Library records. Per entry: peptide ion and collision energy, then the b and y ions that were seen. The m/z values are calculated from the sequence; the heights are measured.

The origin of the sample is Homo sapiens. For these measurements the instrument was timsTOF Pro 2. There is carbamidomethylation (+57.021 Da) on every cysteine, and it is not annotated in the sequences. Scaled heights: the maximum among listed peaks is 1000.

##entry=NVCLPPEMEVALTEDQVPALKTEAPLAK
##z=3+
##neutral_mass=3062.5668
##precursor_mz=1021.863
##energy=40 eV
#M/Z | Relative intensity | annotation
374.149 | 849 | b3
487.233 | 1000 | b4
499.324 | 313 | y5
584.286 | 425 | b5
729.414 | 547 | y7
948.028 | 531 | y18(2+)
1062.083 | 441 | y20(2+)
1138.683 | 553 | y11
1240.570 | 419 | b11
1240.651 | 229 | y23(2+)
1289.178 | 827 | y24(2+)
1345.720 | 693 | y25(2+)
1365.810 | 374 | y13
1425.735 | 402 | y26(2+)
//

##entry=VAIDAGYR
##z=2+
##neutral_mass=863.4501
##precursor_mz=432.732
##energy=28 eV
#M/Z | Relative intensity | annotation
338.182 | 448 | y2
395.204 | 652 | y3
466.241 | 525 | y4
581.268 | 1000 | y5
690.346 | 332 | b7
694.352 | 332 | y6
765.389 | 668 | y7
//

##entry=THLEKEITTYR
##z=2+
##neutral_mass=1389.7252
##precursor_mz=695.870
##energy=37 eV
#M/Z | Relative intensity | annotation
352.198 | 561 | b3
481.241 | 714 | b4
540.278 | 306 | y4
782.404 | 704 | y6
910.499 | 673 | y7
1039.542 | 439 | y8
1152.626 | 1000 | y9
1216.621 | 357 | b10
//

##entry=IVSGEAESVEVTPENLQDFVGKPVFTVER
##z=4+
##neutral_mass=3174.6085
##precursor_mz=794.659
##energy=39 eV
#M/Z | Relative intensity | annotation
557.293 | 205 | b6
651.346 | 559 | y5
686.336 | 536 | b7
697.377 | 834 | y12(2+)
750.414 | 488 | y6
773.368 | 315 | b8
817.949 | 701 | y14(2+)
847.467 | 520 | y7
872.436 | 362 | b9
874.970 | 150 | y15(2+)
939.491 | 890 | y16(2+)
975.562 | 157 | y8
988.018 | 622 | y17(2+)
1001.479 | 559 | b10
1032.584 | 716 | y9
1038.542 | 693 | y18(2+)
1088.076 | 1000 | y19(2+)
1100.547 | 433 | b11
1152.597 | 488 | y20(2+)
1201.595 | 449 | b12
//

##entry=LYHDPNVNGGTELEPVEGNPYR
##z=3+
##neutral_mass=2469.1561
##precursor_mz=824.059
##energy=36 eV
#M/Z | Relative intensity | annotation
414.214 | 282 | b3
466.235 | 1000 | y8(2+)
529.241 | 391 | b4
534.249 | 461 | b10(2+)
606.299 | 711 | y5
649.294 | 577 | b12(2+)
735.342 | 596 | y6
770.357 | 539 | b14(2+)
834.410 | 231 | y7
931.463 | 615 | y8
932.939 | 487 | b17(2+)
953.448 | 583 | b8
1010.469 | 263 | b9
1060.506 | 429 | y9
1168.538 | 244 | b11
1173.590 | 346 | y10
1297.581 | 115 | b12
1302.632 | 417 | y11
//

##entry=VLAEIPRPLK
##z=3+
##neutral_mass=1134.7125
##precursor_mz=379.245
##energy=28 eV
#M/Z | Relative intensity | annotation
357.250 | 370 | y3
426.769 | 480 | y7(2+)
513.351 | 337 | y4
610.404 | 1000 | y5
723.488 | 278 | y6
852.530 | 286 | y7
923.567 | 308 | y8
//

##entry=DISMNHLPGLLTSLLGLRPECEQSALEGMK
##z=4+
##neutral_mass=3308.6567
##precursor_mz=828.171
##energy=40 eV
#M/Z | Relative intensity | annotation
335.175 | 175 | y3
464.217 | 320 | y4
539.771 | 280 | b10(2+)
577.301 | 462 | y5
596.313 | 244 | b11(2+)
646.837 | 400 | b12(2+)
648.339 | 269 | y6
698.293 | 294 | b6
735.371 | 160 | y7
767.853 | 262 | y13(2+)
811.377 | 120 | b7
824.395 | 327 | y14(2+)
831.948 | 87 | b16(2+)
852.906 | 1000 | y15(2+)
863.429 | 291 | y8
908.429 | 153 | b8
909.448 | 666 | y16(2+)
965.451 | 196 | b9
965.990 | 146 | y17(2+)
992.472 | 269 | y9
1009.506 | 513 | y18(2+)
1060.030 | 375 | y19(2+)
1078.535 | 280 | b10
1079.588 | 349 | b20(2+)
1116.572 | 244 | y20(2+)
1191.619 | 167 | b11
1492.783 | 135 | b14
//

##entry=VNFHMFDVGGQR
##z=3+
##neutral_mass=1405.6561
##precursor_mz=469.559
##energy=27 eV
#M/Z | Relative intensity | annotation
303.178 | 292 | y2
316.162 | 245 | y6(2+)
360.199 | 168 | y3
361.187 | 113 | b3
417.220 | 241 | y4
446.195 | 316 | b7(2+)
455.216 | 194 | y8(2+)
498.246 | 214 | b4
516.289 | 185 | y5
523.745 | 651 | y9(2+)
524.239 | 541 | b9(2+)
597.280 | 137 | y10(2+)
629.286 | 263 | b5
631.316 | 876 | y6
654.301 | 457 | y11(2+)
776.355 | 132 | b6
778.384 | 938 | y7
891.382 | 874 | b7
909.425 | 1000 | y8
990.450 | 124 | b8
1046.484 | 93 | y9
1047.472 | 230 | b9
//

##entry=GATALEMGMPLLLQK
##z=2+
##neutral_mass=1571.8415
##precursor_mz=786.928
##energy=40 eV
#M/Z | Relative intensity | annotation
230.114 | 319 | b3
275.171 | 491 | y2
301.151 | 414 | b4
388.255 | 319 | y3
414.235 | 417 | b5
501.340 | 347 | y4
543.277 | 284 | b6
614.424 | 186 | y5
674.318 | 189 | b7
711.476 | 1000 | y6
731.339 | 425 | b8
842.517 | 383 | y7
862.380 | 267 | b9
899.538 | 530 | y8
1030.579 | 309 | y9
1072.517 | 84 | b11
1159.621 | 172 | y10
1185.601 | 197 | b12
1272.705 | 35 | y11
1343.743 | 168 | y12
//

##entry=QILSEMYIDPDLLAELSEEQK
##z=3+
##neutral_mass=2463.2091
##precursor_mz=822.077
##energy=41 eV
#M/Z | Relative intensity | annotation
242.150 | 510 | b2
533.257 | 185 | y4
571.309 | 189 | b5
620.289 | 318 | y5
686.354 | 301 | y12(2+)
702.349 | 346 | b6
733.373 | 252 | y6
862.415 | 304 | y7
865.412 | 182 | b7
933.452 | 1000 | y8
978.496 | 168 | b8
1046.536 | 255 | y9
1093.523 | 192 | b9
1159.620 | 175 | y10
1305.603 | 133 | b11
1371.700 | 301 | y12
1418.687 | 87 | b12
//

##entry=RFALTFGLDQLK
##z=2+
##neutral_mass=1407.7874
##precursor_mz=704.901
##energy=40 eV
#M/Z | Relative intensity | annotation
375.214 | 79 | b3
388.255 | 763 | y3
589.346 | 675 | b5
673.388 | 675 | y6
736.414 | 184 | b6
793.436 | 1000 | b7
820.456 | 772 | y7
906.520 | 430 | b8
921.504 | 307 | y8
1021.547 | 605 | b9
1105.625 | 658 | y10
1149.605 | 368 | b10
1252.694 | 342 | y11
1262.689 | 360 | b11
//

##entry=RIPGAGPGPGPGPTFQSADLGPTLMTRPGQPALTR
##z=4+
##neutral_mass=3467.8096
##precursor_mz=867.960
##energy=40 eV
#M/Z | Relative intensity | annotation
430.741 | 517 | b10(2+)
495.304 | 344 | b5
507.778 | 935 | b12(2+)
606.828 | 754 | b14(2+)
614.335 | 1000 | y11(2+)
680.362 | 418 | b15(2+)
706.399 | 803 | b8
769.927 | 558 | y14(2+)
787.907 | 549 | b17(2+)
798.438 | 754 | y15(2+)
854.980 | 828 | y16(2+)
860.474 | 631 | b10
880.939 | 738 | b19(2+)
912.493 | 836 | y17(2+)
937.481 | 951 | b20(2+)
948.012 | 443 | y18(2+)
965.992 | 254 | b21(2+)
991.528 | 500 | y19(2+)
1014.518 | 385 | b22(2+)
1014.548 | 156 | b12
1055.557 | 467 | y20(2+)
1111.601 | 82 | b13
1121.584 | 582 | b24(2+)
1129.092 | 246 | y21(2+)
1179.615 | 705 | y22(2+)
1228.142 | 582 | y23(2+)
1237.628 | 74 | b26(2+)
1256.652 | 377 | y24(2+)
1305.179 | 229 | y25(2+)
//

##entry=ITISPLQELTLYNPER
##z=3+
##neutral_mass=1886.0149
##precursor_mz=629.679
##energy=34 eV
#M/Z | Relative intensity | annotation
401.214 | 1000 | y3
415.255 | 578 | b4
512.308 | 931 | b5
515.257 | 294 | y4
625.392 | 490 | b6
678.321 | 500 | y5
780.407 | 833 | y13(2+)
791.405 | 382 | y6
882.493 | 108 | b8
892.452 | 686 | y7
1005.536 | 951 | y8
1134.579 | 461 | y9
1262.638 | 431 | y10
//